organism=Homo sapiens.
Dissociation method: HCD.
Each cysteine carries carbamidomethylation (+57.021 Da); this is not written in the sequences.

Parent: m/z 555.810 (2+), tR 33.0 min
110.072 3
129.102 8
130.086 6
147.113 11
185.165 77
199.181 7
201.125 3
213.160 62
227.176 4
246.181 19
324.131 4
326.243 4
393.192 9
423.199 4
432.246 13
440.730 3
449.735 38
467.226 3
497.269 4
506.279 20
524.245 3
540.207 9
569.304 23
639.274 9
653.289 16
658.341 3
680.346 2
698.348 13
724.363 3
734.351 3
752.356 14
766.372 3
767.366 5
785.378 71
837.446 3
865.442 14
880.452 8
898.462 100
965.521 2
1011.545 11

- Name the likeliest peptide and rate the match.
  VLLSEHGEVK
Match confidence: 99%

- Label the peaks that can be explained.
  m/z 898.462: y8
m/z 185.165: a2
m/z 785.378: y7
m/z 213.160: b2
m/z 449.735: y8²⁺
m/z 569.304: y5
m/z 506.279: y9²⁺
m/z 246.181: y2
m/z 865.442: b8
m/z 432.246: y4
m/z 698.348: y6
m/z 1011.545: y9
m/z 147.113: y1
m/z 393.192: y7²⁺
m/z 129.102: y1-H2O
m/z 880.452: y8-H2O
m/z 199.181: LL-CO internal
m/z 130.086: y1-NH3
m/z 767.366: y7-H2O
m/z 324.131: EHG internal
m/z 423.199: HGEV internal
m/z 497.269: y9-H2O²⁺
m/z 326.243: b3
m/z 227.176: LL internal
m/z 440.730: y8-H2O²⁺
m/z 201.125: LS internal
m/z 467.226: LSEH internal
m/z 837.446: a8
m/z 110.072: immonium H

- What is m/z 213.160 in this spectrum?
  mz=213.160; ion=b2; description=the first 2 residues (VL), charge 1+

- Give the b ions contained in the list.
  b2, b3 and b8.